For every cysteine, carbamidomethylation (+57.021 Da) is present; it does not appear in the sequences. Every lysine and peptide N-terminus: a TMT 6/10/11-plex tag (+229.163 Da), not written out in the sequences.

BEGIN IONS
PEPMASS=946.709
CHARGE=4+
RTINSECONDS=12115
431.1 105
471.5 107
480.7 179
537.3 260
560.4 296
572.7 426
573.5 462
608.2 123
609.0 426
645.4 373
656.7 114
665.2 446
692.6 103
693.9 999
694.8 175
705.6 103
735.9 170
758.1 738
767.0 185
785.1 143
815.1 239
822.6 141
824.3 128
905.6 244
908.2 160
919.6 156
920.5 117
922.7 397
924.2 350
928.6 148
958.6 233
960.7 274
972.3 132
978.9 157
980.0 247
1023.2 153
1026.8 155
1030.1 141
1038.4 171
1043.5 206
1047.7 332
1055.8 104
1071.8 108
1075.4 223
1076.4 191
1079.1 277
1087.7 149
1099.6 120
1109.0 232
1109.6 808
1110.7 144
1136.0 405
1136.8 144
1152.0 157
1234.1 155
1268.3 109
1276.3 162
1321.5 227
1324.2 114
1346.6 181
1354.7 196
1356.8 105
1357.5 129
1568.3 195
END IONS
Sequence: ASQEPFS(ph)PAEDVMETDLLEGLAANQDRPSK
Chance of being right: 0.95
Next best: none close
Formula: C153[13C]8H258N39[15N]2O59PS
Calculated mass: 3782.8116 Da
Share of listed intensity explained: 38%
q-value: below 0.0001
Fragment matches: 537.3 y7(2+), 560.4 y3, 572.7 y8(2+), 645.4 b4, 665.2 y10(2+), 693.9 y11(2+), 758.1 y12(2+), 928.6 y15(2+), 958.6 b7-H3PO4, 978.9 y16(2+), 1030.1 b17-H3PO4(2+), 1038.4 b7-H2O, 1043.5 y17(2+), 1079.1 b17(2+), 1109.0 y18(2+), 1136.0 b18(2+), 1276.3 b21-H2O(2+)

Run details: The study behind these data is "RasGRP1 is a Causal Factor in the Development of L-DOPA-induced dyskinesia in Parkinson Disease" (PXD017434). Biological source: Mus musculus. Sample conditions: material: striatum; treatment: L-DOPA; extract: phosphopeptide enrichment (Fe-NTA). Digestion enzyme: trypsin. Spectra were acquired by CID fragmentation; the instrument was Orbitrap Fusion. The fragment scans are low resolution (about ±0.5 m/z).